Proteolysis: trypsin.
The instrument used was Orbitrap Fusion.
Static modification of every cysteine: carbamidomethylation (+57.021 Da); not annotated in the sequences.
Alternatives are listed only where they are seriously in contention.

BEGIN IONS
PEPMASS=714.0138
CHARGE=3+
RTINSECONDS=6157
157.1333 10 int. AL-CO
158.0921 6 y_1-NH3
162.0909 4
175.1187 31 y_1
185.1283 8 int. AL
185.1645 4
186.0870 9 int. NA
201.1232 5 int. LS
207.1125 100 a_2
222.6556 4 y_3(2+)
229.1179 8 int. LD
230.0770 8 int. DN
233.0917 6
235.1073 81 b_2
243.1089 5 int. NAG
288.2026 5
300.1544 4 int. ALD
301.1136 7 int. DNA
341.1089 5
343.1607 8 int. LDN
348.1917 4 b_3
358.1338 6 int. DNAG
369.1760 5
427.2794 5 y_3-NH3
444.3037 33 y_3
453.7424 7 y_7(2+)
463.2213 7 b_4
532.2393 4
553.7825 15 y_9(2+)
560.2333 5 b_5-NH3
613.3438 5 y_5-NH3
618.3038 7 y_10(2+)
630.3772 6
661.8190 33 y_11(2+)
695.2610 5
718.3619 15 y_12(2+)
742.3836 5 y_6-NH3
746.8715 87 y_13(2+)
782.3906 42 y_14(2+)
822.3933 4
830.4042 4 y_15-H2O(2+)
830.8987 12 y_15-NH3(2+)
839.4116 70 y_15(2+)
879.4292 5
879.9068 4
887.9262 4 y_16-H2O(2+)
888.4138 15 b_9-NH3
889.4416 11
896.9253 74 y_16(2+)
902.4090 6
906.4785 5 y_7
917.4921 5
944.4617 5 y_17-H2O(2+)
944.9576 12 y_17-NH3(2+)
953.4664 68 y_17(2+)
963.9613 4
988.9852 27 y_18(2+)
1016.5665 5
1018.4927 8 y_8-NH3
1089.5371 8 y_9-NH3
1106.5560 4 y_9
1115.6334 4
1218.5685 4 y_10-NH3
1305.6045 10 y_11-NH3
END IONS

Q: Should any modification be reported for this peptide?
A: None to report.

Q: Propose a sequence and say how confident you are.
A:
1. YALDNAGLSEAEFEADLRR - secure, 99%

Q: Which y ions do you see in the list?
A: y1, y3, y7, y9, y10, y11, y12, y13, y14, y15, y16, y17 and y18.

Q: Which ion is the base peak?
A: The ion at m/z 207.1125 is a_2, corresponding to the first 2 residues (YA), charge 1+, minus CO.

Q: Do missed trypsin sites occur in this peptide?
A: 1 found, after R18.